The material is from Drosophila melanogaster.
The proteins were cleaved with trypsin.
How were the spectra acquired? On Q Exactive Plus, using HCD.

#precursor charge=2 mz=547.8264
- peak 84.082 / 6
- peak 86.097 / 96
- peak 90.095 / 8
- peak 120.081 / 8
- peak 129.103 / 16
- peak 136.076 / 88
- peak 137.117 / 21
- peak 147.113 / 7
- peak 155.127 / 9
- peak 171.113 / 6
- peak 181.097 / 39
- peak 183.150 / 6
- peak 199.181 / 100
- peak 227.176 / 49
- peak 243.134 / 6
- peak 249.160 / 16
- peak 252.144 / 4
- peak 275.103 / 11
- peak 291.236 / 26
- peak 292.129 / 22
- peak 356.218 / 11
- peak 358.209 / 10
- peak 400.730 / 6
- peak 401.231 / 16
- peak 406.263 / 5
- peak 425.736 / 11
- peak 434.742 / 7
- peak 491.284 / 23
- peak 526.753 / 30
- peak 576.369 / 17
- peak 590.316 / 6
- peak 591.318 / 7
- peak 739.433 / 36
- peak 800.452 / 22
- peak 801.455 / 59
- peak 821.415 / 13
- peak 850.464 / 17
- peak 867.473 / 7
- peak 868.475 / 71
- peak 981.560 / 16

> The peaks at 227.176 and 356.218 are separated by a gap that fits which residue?
With a residue mass of 129.043, glutamate (E) matches the gap of 129.042.

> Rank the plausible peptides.
LLEYGLDK[Label:13C(6)15N(2)]K[Label:13C(6)15N(2)], 0.99

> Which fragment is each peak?
- 86.097: immonium L/I
- 136.076: immonium Y
- 137.117: y1-H2O
- 155.127: y1
- 171.113: internal-GL
- 199.181: a2
- 227.176: b2
- 243.134: internal-LE
- 252.144: internal-DK[Label:13C(6)15N(2)]
- 291.236: y2
- 356.218: b3
- 406.263: y3
- 425.736: y7-H2O++
- 434.742: y7++
- 491.284: y8++
- 576.369: y5
- 739.433: y6
- 850.464: y7-H2O
- 868.475: y7
- 981.560: y8

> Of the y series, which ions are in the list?
y1, y2, y3, y5, y6, y7 and y8.